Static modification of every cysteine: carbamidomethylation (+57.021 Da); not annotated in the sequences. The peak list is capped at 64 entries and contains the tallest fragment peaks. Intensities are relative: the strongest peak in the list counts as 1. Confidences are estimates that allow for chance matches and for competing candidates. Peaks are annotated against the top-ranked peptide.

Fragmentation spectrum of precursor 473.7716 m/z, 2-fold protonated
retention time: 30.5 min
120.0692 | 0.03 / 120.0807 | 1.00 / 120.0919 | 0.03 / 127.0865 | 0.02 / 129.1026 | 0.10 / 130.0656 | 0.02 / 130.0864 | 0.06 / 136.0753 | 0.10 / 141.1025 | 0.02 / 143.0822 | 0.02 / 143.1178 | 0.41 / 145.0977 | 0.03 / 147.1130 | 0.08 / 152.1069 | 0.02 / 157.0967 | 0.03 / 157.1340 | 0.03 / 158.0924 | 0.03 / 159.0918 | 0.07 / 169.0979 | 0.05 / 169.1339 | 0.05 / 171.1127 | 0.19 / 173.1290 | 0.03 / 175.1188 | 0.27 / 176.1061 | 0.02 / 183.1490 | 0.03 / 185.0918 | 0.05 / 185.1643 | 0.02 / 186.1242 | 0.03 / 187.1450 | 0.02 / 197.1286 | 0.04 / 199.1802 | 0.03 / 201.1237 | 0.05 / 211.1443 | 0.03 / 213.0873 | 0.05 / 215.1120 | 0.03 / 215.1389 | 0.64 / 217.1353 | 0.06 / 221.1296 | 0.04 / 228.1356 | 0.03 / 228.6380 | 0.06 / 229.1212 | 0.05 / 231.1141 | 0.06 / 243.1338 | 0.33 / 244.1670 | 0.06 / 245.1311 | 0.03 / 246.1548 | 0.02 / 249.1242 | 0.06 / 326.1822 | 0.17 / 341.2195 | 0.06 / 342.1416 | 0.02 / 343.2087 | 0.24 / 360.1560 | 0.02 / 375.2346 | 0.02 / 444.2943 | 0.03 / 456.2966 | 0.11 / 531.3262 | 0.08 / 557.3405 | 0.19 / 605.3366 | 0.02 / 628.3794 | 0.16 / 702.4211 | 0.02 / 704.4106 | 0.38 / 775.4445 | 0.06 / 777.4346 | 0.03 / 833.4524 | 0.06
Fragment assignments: y(1) (175.12); y(2) (246.15); y(3) (343.21); y(4) (456.30); y(5) (557.34); y(6) (704.41); y(7) (833.45); b(2) (243.13); y(1)-NH3 (158.09); y(3)-NH3 (326.18); a(2) (215.14); int. PA-CO (141.10); int. PA (169.10); int. IP-CO (183.15); int. IP (211.14); int. FT-CO (221.13); int. FT-H2O (231.11); int. FT (249.12); immonium F (120.08)
Peptide call: LEFTIPAR - 0.99
Calculated mass: 945.5284 Da
Error: +0.3 ppm
Explained intensity: 60%
Bond coverage: 7 of 7
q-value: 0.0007
Stretches of unproven order: none

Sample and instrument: Digestion protease: trypsin. Which instrument and fragmentation? Q Exactive HF and HCD.